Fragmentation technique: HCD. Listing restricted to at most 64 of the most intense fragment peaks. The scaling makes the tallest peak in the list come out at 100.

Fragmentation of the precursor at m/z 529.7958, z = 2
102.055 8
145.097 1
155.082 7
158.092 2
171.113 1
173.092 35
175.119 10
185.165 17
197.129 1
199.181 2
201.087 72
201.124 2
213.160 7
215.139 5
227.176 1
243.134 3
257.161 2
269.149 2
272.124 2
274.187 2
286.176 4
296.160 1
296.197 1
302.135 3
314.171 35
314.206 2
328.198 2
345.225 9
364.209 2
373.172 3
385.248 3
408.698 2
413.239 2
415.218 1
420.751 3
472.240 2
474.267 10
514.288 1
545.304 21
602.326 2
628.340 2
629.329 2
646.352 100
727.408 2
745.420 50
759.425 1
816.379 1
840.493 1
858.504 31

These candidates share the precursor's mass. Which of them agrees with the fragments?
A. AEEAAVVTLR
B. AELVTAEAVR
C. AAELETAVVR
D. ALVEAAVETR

(B)

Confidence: 0.99
Ion assignments: imm E = 102.055, y1-NH3 = 158.092, internal-AV = 171.113, a2 = 173.092, y1 = 175.119, internal-LV-CO = 185.165, b2 = 201.087, internal-VT = 201.124, internal-LV = 213.160, internal-EL-CO = 215.139, internal-EL = 243.134, y2-NH3 = 257.161, internal-AEA = 272.124, y2 = 274.187, a3 = 286.176, b3-H2O = 296.160, internal-LVT-H2O = 296.197, internal-TAE = 302.135, b3 = 314.171, internal-LVT = 314.206, y3-NH3 = 328.198, y3 = 345.225, y7-H2O++ = 364.209, internal-TAEA = 373.172, a4 = 385.248, b4 = 413.239, y8-H2O++ = 420.751, y4 = 474.267, b5 = 514.288, y5 = 545.304, y6-H2O = 628.340, y6-NH3 = 629.329, y6 = 646.352, y7-H2O = 727.408, y7 = 745.420, y8-H2O = 840.493, y8 = 858.504